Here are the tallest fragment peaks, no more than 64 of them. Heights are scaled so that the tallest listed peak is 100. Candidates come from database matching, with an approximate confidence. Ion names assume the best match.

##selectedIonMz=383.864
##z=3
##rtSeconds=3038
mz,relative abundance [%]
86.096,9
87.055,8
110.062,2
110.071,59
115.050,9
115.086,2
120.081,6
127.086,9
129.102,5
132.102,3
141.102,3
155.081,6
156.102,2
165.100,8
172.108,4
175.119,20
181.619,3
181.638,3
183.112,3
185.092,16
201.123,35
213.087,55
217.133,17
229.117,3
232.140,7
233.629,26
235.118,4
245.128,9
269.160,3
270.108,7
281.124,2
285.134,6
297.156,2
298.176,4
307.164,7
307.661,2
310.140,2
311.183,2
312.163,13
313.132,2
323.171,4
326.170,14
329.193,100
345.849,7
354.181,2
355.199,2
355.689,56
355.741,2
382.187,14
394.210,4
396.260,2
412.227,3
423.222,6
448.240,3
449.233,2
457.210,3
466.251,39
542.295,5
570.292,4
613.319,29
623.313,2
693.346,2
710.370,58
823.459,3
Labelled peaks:
175.119: y1
232.140: y2
329.193: y3
165.100: y3++
466.251: y4
233.629: y4++
613.319: y5
307.164: y5++
710.370: y6
355.689: y6++
823.459: y7
412.227: y7++
345.849: y9+++
115.050: b2
311.183: y3-H2O
312.163: y3-NH3
448.240: y4-H2O
693.346: y6-NH3
87.055: a2
127.086: internal GP-CO
155.081: internal GP
185.092: internal PD-CO
201.123: internal DI-CO
213.087: internal PD
217.133: internal PF-CO
229.117: internal DI
235.118: internal HP
245.128: internal PF
270.108: internal GPD
285.134: internal FH
326.170: internal PDI
382.187: internal PFH
423.222: internal PDIP
570.292: internal PDIPF
86.096: imm(L/I)
110.071: imm(H)
120.081: imm(F)
Rank 1: GGPDIPFHPGR
Est. probability: 99%
Lower-ranked matches: nothing close
Modifications: none
Monoisotopic mass: 1148.5727 Da
Explained intensity: 90%
Cleavages seen: 8 of 10
Neutral mass: 1148.570 Da
Peptide ends: one end was not made by the enzyme

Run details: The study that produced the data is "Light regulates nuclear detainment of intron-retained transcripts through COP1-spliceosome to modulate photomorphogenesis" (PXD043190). Organism(s): Arabidopsis thaliana. The sample: genotype: DCS1 overexpression (YFP tag); treatment: immunoprecipitation bait DCS1 (YFP tag). The proteins had been digested by trypsin. MS instrument: Orbitrap Fusion | fragmentation: HCD.